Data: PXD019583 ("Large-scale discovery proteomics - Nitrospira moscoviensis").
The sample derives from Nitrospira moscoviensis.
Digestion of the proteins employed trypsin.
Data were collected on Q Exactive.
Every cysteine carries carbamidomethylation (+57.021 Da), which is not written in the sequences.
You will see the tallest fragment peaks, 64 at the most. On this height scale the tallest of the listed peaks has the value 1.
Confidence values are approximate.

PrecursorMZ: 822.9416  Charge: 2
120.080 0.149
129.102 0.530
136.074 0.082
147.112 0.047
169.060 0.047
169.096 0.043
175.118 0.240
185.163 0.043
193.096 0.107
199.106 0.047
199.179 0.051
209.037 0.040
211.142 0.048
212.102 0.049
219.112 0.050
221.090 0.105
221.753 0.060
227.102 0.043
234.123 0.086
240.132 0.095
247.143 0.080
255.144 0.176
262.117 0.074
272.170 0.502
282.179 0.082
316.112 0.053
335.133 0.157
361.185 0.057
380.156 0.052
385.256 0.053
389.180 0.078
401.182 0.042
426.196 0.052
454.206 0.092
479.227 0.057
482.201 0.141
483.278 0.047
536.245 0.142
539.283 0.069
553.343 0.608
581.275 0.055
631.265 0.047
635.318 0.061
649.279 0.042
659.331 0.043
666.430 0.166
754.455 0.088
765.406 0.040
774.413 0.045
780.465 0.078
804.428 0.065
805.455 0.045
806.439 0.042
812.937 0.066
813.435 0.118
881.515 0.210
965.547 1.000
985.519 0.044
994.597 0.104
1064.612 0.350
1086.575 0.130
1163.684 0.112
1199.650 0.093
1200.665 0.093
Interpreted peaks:
Imm-F: 120.080
Imm-Y: 136.074
y1: 175.118
a2: 193.096
b2: 221.090
b3: 335.133
internal-NFV: 361.185
a4: 454.206
b4: 482.201
y9^2: 483.278
y7: 754.455
y9: 965.547
y10: 1064.612
y11: 1163.684
Sequence: GYNFVVPNPVQVGVR
Conf.: 99%
Mods: none | Molecular formula: C76H117N21O20 | Precursor mass error: -5.9 ppm | Matched intensity: 35% | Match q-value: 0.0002 | Precursor neutral mass: 1643.869 Da | Residues whose order the peaks leave open: G1-Y2, P7-N8, P9-V14